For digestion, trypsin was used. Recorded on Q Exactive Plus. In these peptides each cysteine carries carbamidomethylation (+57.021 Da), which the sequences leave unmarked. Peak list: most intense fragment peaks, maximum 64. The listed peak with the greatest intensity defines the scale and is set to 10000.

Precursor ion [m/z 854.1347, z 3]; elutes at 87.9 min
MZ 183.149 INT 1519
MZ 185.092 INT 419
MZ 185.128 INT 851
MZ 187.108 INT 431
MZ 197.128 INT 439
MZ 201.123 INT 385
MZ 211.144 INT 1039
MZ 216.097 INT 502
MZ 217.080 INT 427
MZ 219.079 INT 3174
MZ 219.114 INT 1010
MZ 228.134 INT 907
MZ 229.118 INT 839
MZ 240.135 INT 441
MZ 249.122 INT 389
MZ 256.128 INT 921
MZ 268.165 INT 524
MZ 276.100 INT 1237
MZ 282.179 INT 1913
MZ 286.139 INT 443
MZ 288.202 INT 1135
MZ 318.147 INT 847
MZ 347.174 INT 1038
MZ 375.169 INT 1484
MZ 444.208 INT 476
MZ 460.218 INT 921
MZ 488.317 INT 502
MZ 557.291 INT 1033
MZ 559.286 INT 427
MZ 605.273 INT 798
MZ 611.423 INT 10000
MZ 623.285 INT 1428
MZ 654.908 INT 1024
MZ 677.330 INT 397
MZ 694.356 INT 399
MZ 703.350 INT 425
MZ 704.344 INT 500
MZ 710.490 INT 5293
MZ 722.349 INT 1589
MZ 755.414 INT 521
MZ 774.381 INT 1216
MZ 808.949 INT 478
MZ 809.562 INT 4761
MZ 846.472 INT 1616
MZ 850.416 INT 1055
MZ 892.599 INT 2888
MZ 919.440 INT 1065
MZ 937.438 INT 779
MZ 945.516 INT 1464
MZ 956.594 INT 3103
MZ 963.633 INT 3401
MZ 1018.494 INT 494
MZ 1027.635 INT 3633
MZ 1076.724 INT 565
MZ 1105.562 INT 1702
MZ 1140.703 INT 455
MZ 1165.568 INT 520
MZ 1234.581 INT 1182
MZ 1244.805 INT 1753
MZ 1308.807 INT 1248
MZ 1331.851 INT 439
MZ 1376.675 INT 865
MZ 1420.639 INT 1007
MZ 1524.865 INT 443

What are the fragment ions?
y_2 288.202
y_5 611.423
y_6 710.490
y_7 809.562
y_8 956.594
y_9 1027.635
y_10 1140.703
y_12 1308.807
y_12²⁺ 654.908
y_14 1524.865
b_2 219.079
b_3 276.100
b_4 375.169
b_6 623.285
b_7 722.349
b_8 850.416
b_9 937.438
b_11 1165.568
y_8-CH4SO 892.599
y_9-CH4SO 963.633
y_10-CH4SO 1076.724
y_12-CH4SO 1244.805
b_6-CH4SO 559.286
b_6-H2O 605.273
b_7-H2O 704.344
b_9-H2O 919.440
b_10-H2O 1018.494
b_12-H2O 1234.581
a_4 347.174
a_7 694.356
int PL-CO 183.149
int SP 185.092
int AL 185.128
int SV 187.108
int VP 197.128
int VT 201.123
int PL 211.144
int QS 216.097
int ES 217.080
int VQ 228.134
int VE 229.118
int TF 249.122
int SPA 256.128
int PAL 282.179
int AM[Oxidation]V 318.147
int QSVE 444.208

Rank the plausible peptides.
M[Oxidation]AGVTFVQSVESPALAM[Oxidation]VVPLLLR (secure, 99%)